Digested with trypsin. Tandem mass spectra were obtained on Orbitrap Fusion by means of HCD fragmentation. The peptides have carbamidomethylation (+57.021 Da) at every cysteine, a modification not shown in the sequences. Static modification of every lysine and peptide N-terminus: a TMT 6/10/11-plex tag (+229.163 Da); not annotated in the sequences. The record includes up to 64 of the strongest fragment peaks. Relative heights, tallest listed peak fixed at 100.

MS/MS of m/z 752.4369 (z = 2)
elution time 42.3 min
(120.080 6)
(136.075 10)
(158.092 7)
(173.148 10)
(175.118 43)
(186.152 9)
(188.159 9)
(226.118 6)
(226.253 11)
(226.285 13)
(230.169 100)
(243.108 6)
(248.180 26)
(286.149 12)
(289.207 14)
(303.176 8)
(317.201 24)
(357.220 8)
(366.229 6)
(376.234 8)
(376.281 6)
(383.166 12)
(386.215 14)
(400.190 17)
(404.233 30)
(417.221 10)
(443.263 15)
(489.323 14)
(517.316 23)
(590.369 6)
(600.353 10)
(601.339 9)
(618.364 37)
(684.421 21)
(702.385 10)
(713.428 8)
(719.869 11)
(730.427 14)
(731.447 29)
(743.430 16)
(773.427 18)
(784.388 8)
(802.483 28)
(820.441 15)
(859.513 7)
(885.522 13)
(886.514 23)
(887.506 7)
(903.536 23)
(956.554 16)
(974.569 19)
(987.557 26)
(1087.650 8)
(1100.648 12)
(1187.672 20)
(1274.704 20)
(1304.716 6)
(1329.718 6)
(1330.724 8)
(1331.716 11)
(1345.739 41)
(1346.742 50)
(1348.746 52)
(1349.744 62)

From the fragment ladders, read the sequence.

Converting the precursor at m/z 752.4369 (2+) to neutral mass gives 1502.859 Da.

The y series is read from the C-terminus and starts from water plus a proton (19.018):
y1 175.118: +156.100 = R
y2 303.176: +128.058 = Q
y3 417.221: +114.045 = N
y5 601.339: +184.118 = perhaps A + L/I (order unknown)
y6 702.385: +101.046 = T
y7 773.427: +71.042 = A
y8 886.514: +113.087 = L/I
y9 987.557: +101.043 = T
y10 1100.648: +113.091 = L/I
y11 1187.672: +87.024 = S
From the final y ion to the full peptide (MH+): 316.19 = S with the terminal +229.16

b series, read from the N-terminus, starting from a proton (1.007):
b1 317.201: +316.194 = S with the terminal +229.16
b2 404.233: +87.032 = S
b3 517.316: +113.083 = L/I
b4 618.364: +101.048 = T
b5 731.447: +113.083 = L/I
b6 802.483: +71.036 = A
b7 903.536: +101.053 = T
b8 974.569: +71.033 = A
b9 1087.650: +113.081 = L/I
From the end of the b ladder to the whole peptide (MH+, less water): 398.21 = a gap, not read here

The spectrum is assigned to SSLTLATAINQR, calculated mass 1502.862 Da. Caveat: nothing in these steps tells L from I.

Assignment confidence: confident
Peak assignments: {"158.092": "y1-NH3", "175.118": "y1", "230.169": "tag ion", "243.108": "internal NQ", "286.149": "y2-NH3", "289.207": "a1", "303.176": "y2", "317.201": "b1", "376.234": "a2", "400.190": "y3-NH3", "404.233": "b2", "417.221": "y3", "489.323": "a3", "517.316": "b3", "590.369": "a4", "600.353": "b4-H2O", "601.339": "y5", "618.364": "b4", "702.385": "y6", "731.447": "b5", "743.430": "precursor-H2O^2+", "773.427": "y7", "802.483": "b6", "885.522": "b7-H2O", "886.514": "y8", "903.536": "b7", "956.554": "b8-H2O", "974.569": "b8", "987.557": "y9", "1087.650": "b9", "1100.648": "y10", "1187.672": "y11"}